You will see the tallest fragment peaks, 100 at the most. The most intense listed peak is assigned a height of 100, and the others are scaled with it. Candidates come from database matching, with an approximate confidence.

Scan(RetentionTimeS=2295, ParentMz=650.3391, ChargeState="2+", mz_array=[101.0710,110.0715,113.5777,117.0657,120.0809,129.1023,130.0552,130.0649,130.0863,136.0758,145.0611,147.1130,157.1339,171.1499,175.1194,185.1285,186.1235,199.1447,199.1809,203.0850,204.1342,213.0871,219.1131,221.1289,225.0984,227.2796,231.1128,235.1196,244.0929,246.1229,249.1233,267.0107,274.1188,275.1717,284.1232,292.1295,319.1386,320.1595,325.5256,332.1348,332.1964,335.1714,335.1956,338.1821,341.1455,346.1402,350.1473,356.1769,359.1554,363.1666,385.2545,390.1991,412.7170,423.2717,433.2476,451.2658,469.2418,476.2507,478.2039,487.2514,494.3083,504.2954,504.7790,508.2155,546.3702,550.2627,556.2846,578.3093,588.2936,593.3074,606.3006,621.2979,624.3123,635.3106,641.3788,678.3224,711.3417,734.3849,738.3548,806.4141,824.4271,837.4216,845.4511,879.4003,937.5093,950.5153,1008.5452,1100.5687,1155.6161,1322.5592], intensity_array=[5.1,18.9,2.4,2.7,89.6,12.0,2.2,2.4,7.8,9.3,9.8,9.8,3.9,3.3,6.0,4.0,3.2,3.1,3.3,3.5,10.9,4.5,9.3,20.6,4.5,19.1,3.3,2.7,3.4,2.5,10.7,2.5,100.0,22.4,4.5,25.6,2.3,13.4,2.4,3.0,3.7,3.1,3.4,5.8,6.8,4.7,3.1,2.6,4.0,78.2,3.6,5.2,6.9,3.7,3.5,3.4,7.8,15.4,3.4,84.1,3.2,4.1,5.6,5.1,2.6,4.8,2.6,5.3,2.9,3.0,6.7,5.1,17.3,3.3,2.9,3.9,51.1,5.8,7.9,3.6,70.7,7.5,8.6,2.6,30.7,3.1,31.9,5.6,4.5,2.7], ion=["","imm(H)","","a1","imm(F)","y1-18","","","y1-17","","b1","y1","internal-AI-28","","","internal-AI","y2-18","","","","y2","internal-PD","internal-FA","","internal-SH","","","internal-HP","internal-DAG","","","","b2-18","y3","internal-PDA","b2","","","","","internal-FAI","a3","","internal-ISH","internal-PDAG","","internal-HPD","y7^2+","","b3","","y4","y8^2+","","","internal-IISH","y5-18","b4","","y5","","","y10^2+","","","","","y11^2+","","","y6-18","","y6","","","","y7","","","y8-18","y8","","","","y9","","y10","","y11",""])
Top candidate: (+43.01)-TFAIISHPDAGK
Confidence: high
PTMs: carbamylation on the N-terminus
Formula: C58H90N16O18
Precursor mass error: +1.3 ppm
Matched intensity: 77%
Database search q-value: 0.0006
Observed mass: 1298.664 Da

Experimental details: Protease for the digest: trypsin. Fragmentation = HCD.